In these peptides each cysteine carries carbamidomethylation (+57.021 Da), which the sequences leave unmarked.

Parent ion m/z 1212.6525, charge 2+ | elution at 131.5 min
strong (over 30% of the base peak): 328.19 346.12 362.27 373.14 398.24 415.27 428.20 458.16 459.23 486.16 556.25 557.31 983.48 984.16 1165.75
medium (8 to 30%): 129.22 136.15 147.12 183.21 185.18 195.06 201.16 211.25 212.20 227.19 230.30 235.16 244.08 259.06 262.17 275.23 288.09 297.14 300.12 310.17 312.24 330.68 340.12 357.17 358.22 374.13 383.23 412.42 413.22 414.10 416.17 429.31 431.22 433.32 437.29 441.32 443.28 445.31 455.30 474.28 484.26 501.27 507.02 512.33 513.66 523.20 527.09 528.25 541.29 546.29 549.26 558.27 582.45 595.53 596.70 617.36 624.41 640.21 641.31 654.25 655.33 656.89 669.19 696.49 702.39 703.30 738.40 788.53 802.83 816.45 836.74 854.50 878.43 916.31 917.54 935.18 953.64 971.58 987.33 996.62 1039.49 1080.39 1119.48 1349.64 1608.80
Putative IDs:
- ETDIPLFGICLGHQLLALASGAK (confident)
Mods: only the fixed ones
Elemental formula: C109H178N28O32S
Error: +0.9 ppm
Intensity explained: 28%
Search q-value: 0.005
Peptide ends: one end was not made by the enzyme
Fragment matches:
y1: 147.12
y2-NH3: 201.16
y3: 275.23
b3-H2O: 328.19
b3: 346.12
y4: 362.27
y5-H2O: 415.27
a4: 431.22
y5: 433.32
b4-H2O: 441.32
y6: 546.29
b5: 556.25
y7: 617.36
a7: 788.53
b7: 816.45
y18^2: 935.18
y10-H2O: 953.64
y10: 971.58
y19^2: 983.48
y12: 1165.75
y16: 1608.80

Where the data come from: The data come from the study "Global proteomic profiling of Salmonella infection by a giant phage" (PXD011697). Experimental condition: organism: Salmonella enterica serovar Typhimurium; material: cells; medium: M9CA medium with glucose. The proteins had been digested by trypsin. Mass spectrometer used: Orbitrap Fusion Lumos. Fragments were measured at unit resolution, so match them within 0.5 m/z.